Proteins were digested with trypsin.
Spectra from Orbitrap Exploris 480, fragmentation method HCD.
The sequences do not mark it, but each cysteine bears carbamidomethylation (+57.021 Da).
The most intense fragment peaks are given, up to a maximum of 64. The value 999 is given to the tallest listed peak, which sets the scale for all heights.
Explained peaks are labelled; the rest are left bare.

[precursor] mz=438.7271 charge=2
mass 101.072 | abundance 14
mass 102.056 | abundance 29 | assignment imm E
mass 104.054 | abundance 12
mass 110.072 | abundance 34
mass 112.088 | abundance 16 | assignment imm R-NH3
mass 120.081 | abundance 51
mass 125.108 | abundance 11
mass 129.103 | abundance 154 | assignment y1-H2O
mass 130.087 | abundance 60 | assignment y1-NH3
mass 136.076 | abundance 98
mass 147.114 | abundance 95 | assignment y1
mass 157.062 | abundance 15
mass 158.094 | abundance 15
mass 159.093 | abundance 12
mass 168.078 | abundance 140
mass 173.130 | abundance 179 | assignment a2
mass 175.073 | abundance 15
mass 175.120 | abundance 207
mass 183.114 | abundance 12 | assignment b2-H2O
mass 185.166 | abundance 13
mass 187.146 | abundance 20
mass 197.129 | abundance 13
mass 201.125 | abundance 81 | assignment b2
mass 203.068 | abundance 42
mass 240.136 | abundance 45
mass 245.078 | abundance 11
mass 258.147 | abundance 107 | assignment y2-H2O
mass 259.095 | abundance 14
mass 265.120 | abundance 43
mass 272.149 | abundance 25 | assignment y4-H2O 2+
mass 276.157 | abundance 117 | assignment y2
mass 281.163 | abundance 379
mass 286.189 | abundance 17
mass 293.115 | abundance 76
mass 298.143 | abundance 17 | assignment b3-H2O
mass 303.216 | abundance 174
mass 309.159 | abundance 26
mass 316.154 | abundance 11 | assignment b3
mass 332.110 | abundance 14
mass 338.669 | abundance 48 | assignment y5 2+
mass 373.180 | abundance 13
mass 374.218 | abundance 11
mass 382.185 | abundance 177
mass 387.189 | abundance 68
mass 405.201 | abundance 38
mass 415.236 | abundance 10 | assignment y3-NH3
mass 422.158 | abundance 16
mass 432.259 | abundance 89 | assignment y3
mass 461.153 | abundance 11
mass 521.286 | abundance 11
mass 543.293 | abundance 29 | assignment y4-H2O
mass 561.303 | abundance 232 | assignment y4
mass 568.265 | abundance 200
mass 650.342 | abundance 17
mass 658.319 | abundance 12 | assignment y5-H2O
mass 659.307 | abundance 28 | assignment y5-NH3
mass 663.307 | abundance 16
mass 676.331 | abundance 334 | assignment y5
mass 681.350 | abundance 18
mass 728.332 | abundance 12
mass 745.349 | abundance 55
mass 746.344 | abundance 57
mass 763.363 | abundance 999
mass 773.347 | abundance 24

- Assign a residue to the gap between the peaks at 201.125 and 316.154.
  gap=115.029; residue=aspartate (D); residue mass=115.027

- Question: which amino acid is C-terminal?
  Lysine [K].

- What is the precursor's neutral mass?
  875.440 Da, where the mass equals 2 times (m/z − 1.00728).

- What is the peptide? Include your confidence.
  TVDEREK
Confidence: almost certain, 99%

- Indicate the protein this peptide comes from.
  Paired domain-containing protein (A0A8R2M9S4), residues 277 to 283.